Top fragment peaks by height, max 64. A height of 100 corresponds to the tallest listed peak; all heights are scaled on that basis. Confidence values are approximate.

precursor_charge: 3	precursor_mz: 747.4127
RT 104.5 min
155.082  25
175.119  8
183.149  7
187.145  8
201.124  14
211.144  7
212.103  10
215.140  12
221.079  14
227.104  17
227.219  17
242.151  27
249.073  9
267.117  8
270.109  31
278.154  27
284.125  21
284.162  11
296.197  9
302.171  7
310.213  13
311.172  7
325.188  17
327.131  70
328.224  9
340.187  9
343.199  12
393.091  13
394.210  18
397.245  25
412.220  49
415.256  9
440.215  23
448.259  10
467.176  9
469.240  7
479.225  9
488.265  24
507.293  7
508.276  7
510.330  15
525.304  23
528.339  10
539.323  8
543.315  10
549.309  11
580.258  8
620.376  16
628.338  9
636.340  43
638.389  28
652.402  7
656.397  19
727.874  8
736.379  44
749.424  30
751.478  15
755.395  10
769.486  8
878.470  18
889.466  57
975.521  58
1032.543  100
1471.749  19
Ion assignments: y2 +MK 278.154, y4 +AV 448.259, y5 +T 549.309, y6 +S 636.340, y7 +I 749.424, y8 +E 878.470, y9 +P 975.521, y9^2 488.265, y10 +G 1032.543, y15 1471.749, y15^2 736.379, b2 +IQ 242.151, b3 +T 343.199, b5 +VT 543.315, b6 +L 656.397, b7 +I 769.486, b3-H2O 325.188, b5-H2O 525.304, b6-H2O 638.389, b7-H2O 751.478, int(PG) 155.082, int(IP-CO) 183.149, int(TL-CO) 187.145, int(TV) 201.124, int(IP) 211.144, int(TL) 215.140, int(PE) 227.104, int(PGD) 270.109, int(GPE) 284.125, int(TVT-H2O) 284.162, int(TVT) 302.171, int(TLI-H2O) 310.213, int(PGDG) 327.131, int(TLI) 328.224, int(PEI) 340.187, int(TVTL) 415.256, int(PGDGI) 440.215
ID: IQTVTLIPGDGIGPEISTAVMK
Est. probability: 0.99
Bond coverage: 13 of 21; Protein match: Isocitrate dehydrogenase [NAD] subunit, mitochondrial (idh3a, Q6NV33); Protein positions: 30-51; Species: Danio rerio; Precursor neutral mass: 2239.216 Da

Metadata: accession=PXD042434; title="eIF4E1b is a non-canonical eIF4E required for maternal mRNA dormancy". Sample species: Danio rerio. The protease used was trypsin. Fragment ions were generated by HCD.